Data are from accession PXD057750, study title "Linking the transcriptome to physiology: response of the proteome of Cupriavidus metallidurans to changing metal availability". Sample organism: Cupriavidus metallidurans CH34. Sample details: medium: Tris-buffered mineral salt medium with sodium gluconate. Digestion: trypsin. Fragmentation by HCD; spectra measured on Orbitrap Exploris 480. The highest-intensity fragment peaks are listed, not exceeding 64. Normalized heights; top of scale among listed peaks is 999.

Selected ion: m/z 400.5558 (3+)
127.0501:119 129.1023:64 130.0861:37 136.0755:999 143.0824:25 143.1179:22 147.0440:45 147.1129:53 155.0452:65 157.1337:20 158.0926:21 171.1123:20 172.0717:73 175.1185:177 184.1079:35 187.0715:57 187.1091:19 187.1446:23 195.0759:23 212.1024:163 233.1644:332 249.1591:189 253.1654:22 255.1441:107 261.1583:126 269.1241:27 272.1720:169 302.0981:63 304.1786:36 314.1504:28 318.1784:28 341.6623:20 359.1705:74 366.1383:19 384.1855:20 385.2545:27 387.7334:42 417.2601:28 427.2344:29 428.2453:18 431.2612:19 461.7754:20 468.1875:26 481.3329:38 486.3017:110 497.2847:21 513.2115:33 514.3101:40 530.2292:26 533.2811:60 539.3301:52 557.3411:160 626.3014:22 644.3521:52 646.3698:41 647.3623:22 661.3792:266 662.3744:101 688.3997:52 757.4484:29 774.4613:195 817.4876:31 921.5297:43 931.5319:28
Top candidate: GNPNFLATIPR - very strong, 99%
PTMs: none
Formula: C54H86N16O15
Monoisotopic mass: 1198.6459 Da
Matched intensity: 25%
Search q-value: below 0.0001
Taxon: Cupriavidus metallidurans
Precursor neutral mass: 1198.646 Da
Order not fixed by the main ion series: G1-N2
Fragment ions:
* 155.0452 = b2-NH3
* 158.0926 = y1-NH3
* 172.0717 = b2
* 175.1185 = y1
* 255.1441 = y2-NH3
* 269.1241 = b3
* 272.1720 = y2
* 359.1705 = int PNF
* 366.1383 = b4-NH3
* 385.2545 = y3
* 486.3017 = y4
* 513.2115 = b5-NH3
* 530.2292 = b5
* 539.3301 = y5-H2O
* 557.3411 = y5
* 626.3014 = b6-NH3
* 817.4876 = y7
* 931.5319 = y8